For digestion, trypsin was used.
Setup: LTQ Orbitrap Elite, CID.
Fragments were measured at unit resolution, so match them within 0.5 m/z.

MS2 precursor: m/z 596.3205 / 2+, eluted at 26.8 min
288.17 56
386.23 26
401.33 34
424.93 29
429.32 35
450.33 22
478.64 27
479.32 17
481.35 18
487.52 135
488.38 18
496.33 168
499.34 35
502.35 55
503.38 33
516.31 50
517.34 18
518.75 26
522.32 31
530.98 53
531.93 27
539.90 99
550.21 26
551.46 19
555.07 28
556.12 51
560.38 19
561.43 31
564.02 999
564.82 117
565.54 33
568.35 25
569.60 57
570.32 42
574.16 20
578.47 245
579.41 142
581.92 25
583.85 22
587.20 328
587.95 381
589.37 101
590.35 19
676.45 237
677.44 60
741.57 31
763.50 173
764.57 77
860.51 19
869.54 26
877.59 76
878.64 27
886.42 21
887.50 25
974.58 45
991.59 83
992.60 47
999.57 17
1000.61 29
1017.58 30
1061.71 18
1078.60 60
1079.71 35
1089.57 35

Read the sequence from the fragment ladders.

Charge 2+ and m/z 596.3205 put the neutral mass of the precursor at 1190.626 Da.

The y ladder begins at 19.018 (water plus a proton) and is read from the C-terminus:
y2 288.17: +269.15 = a mass that would fit L/I + R
y4 502.35: +214.18 = a mass that would fit D + V, or L/I + T
y5 589.37: +87.02 = S
y6 676.45: +87.08 = S
y7 763.50: +87.05 = S
y8 877.59: +114.09 = N
y9 991.59: +114.00 = N
y10 1078.60: +87.01 = S
Difference between MH+ and the last y ion: 113.03 = L/I

b series, reading in from the N-terminus, initial value a proton (1.007):
b? 429.32: +428.31 = an unresolved gap
b? 516.31: +86.99 = S
b? 1017.58: +501.27 = an unresolved gap
Interval from the last b ion to the full peptide (MH+ less H2O): 156.04 = R

Across the two ladders, b 1017.58 to the complement of y 288.17: 113.11 = L/I

Reading, N- to C-terminus: LSNNSSS<214.18>LR (unresolved stretches are given as masses). Each L may be isoleucine.

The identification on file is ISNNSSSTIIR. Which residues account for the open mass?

The gap of 214.18 is TI, calculated 214.132.
Whole peptide: calculated 1190.626 Da, measured 1190.626.

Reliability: very strong
Fragment annotation:
prec-H2O++	587.20
y6	676.45
y7	763.50
y9++	496.33
y9-H2O++	487.52
y5	589.37
y10++	539.90
y9	991.59
y7 isotope	764.57
y8	877.59
y6 isotope	677.44
y10	1078.60
y2	288.17
y4	502.35
b5	516.31
y9 isotope	992.60
y9-NH3	974.58
y10 isotope	1079.71
b5-NH3	499.34
b4	429.32
b10	1017.58
b10-NH3	1000.61
y8 isotope	878.64
b9-NH3	887.50
b9-H2O	886.42
y5 isotope	590.35
y8-NH3	860.51
b5 isotope	517.34
b10-H2O	999.57